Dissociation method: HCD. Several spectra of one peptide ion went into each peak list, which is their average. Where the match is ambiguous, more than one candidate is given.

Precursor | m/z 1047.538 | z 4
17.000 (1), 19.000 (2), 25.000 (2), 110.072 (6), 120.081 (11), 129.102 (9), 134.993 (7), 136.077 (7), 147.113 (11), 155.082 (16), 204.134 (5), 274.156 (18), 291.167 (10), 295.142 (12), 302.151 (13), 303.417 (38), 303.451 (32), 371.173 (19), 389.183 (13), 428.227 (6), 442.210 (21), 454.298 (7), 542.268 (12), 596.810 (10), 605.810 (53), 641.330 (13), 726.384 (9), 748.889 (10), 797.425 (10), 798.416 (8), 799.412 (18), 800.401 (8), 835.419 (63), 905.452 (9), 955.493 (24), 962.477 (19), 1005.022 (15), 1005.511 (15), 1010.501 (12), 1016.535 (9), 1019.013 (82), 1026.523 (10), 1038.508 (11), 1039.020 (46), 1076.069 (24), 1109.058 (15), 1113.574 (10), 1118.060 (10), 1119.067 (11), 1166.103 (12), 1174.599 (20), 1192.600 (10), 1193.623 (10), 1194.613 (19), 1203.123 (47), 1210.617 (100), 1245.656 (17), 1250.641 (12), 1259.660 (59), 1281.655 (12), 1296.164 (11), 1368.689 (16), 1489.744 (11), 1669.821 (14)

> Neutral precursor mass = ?
Computed: 4186.123 Da. Method: (m/z − 1.00728) × 4.

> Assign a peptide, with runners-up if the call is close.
{"LYLNYLHVTQHNTPDGGIPTIGLPGFSAPSAGTAALNHSGK": "99%"}

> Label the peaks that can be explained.
1210.617 [y13+]; 1019.013 [b18++]; 835.419 [y18++]; 1259.660 [b23++]; 605.810 [y13++]; 1203.123 [b22++]; 955.493 [y10+]; 1076.069 [y23++]; 1174.599 [b21++]; 1194.613 [b22-NH3++]; 962.477 [b17++]; 799.412 [b13++]; 1245.656 [b10+]; 155.082 [internal PG]; 1368.689 [y15+]; 1109.058 [b20-H2O++]; 1669.821 [y18+]; 302.151 [internal PGF]; 641.330 [y14++]; 389.183 [internal PGFS]; 1166.103 [b21-NH3++]; 1281.655 [y14+]; 1250.641 [b23-H2O++]; 542.268 [y5+]; 1010.501 [b18-NH3++]; 120.081 [immonium F]; 147.113 [y1+]; 1118.060 [b20++]; 1193.623 [y13-H2O+ 13C]; 291.167 [y3+]; 748.889 [b12++]; 1026.523 [y11+]; 1113.574 [y12+]; 797.425 [y8+]; 1192.600 [y13-H2O+]; 596.810 [y13-H2O++]; 726.384 [y7+]; 905.452 [b15++]; 129.102 [y1-H2O+]; 798.416 [y8+ 13C]; 136.077 [immonium Y]; 428.227 [y4+]; 110.072 [immonium H]; 204.134 [y2+]